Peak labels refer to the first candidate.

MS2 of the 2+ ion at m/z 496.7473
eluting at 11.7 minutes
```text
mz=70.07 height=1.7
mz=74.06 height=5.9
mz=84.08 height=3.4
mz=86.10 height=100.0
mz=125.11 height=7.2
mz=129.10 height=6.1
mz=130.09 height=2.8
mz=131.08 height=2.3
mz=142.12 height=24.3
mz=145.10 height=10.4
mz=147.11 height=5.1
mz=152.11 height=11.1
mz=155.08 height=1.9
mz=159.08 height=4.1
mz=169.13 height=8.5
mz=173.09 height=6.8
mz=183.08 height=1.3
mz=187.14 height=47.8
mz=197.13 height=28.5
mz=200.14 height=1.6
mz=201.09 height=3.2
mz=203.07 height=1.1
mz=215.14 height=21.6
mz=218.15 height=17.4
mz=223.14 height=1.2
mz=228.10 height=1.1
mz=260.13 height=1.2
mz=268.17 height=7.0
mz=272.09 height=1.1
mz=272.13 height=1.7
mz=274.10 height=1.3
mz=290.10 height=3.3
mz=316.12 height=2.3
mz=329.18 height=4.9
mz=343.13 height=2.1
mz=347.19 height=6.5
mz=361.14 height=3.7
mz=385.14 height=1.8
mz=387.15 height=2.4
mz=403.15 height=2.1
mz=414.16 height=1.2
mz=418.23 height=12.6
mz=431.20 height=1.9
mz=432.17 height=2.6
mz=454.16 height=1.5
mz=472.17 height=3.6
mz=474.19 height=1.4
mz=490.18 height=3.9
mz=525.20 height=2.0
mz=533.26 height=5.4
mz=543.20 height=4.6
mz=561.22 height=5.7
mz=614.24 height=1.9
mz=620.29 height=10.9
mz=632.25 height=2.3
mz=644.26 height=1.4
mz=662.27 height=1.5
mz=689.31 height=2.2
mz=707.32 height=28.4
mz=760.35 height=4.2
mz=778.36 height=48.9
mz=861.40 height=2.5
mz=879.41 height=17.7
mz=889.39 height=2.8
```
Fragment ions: 147.11 (y1 +K), 218.15 (y2 +A), 347.19 (y3 +E), 418.23 (y4 +A), 533.26 (y5 +D), 620.29 (y6 +S), 707.32 (y7 +S), 778.36 (y8 +A), 879.41 (y9 +T), 215.14 (b2 +LT), 129.10 (y1-18), 130.09 (y1-17), 200.14 (y2-18), 329.18 (y3-18), 689.31 (y7-18), 760.35 (y8-18), 861.40 (y9-18), 431.20 (y9-18^2), 197.13 (b2-18), 268.17 (b3-18), 187.14 (a2), 131.08 (internal-AS-28), 145.10 (internal-TA-28), 155.08 (internal-TA-18), 159.08 (internal-AS), 173.09 (internal-TA), 183.08 (internal-AE-18), 201.09 (internal-AE), 203.07 (internal-SD), 260.13 (internal-TAS), 272.09 (internal-SSD-18), 272.13 (internal-AEA), 274.10 (internal-SDA), 290.10 (internal-SSD), 316.12 (internal-DAE), 361.14 (internal-ASSD), 387.15 (internal-DAEA), 403.15 (internal-SDAE), 74.06 (Imm-T), 84.08 (Imm-K-17), 86.10 (Imm-L/I)
Likeliest peptide: LTASSDAEAK
Match confidence: 99%
Modified residues: none; Chemical formula: C40H69N11O18; Precursor mass error: -2.2 ppm; Matched intensity: 82%; Bonds covered: 9 of 9; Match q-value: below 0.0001; Organism: Gibberella zeae; Order not fixed by the main ion series: none

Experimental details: Sample origin: Fusarium graminearum. Experimental condition: extract: stress granule-enriched fraction. Protease used: trypsin. Acquisition was done on Q Exactive.